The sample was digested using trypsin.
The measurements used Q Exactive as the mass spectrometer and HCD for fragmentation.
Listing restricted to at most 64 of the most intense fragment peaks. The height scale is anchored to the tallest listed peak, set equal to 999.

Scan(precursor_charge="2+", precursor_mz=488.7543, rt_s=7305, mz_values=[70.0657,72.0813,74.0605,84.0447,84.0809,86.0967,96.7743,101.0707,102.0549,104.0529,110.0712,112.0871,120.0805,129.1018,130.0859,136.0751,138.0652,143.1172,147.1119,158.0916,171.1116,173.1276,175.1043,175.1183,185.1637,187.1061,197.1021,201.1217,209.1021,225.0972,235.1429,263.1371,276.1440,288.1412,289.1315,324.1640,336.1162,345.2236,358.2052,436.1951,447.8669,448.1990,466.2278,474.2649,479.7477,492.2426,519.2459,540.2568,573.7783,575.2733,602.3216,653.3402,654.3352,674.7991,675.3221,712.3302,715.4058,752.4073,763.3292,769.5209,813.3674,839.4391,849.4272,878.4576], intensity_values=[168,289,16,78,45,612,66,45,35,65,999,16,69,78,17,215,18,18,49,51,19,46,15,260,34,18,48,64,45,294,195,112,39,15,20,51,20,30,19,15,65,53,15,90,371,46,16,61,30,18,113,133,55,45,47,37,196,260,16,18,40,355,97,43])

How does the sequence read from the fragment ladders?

Charge 2+ and m/z 488.7543 put the neutral mass of the precursor at 975.494 Da.

y-ion ladder, read starting at the C-terminus, from H2O plus a proton (19.018):
y1 175.1183: +156.1005 = R
y 540.2568: +365.1385 = a gap, left open
y 653.3402: +113.0834 = L/I
y 752.4073: +99.0671 = V
y 839.4391: +87.0318 = S
Remaining mass between the last y ion and MH+: 137.06 = H

In the b series, reading runs from the N-terminus and begins at a proton (1.007):
b2 225.0972: +224.0899 = a gap that may be H + S (this step gives no order)
b3 324.1640: +99.0668 = V

So far the sequence reads HSVL<365.1385>R, with masses in place of the unread parts. L is written for L/I.

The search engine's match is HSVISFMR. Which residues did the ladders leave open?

365.1385 Da is SFM, whose residues add up to 365.141.
Calculated mass 975.496 Da; observed 975.494 Da.

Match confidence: 0.98
Assigned peaks: Imm-H 110.0712 | Imm-L/I 86.0967 | precursor-H2O 2+ 479.7477 | y7 839.4391 | b2 225.0972 | Imm-V 72.0813 | y6 752.4073 | y1 175.1183 | y5 653.3402 | Imm-F 120.0805 | Imm-M 104.0529 | internal IS 201.1217 | y4 540.2568 | b3 324.1640 | y1-NH3 158.0916 | a2 197.1021 | internal IS-CO 173.1276 | y2-NH3 289.1315 | internal SV 187.1061 | Imm-R-NH3 112.0871 | y3-NH3 436.1951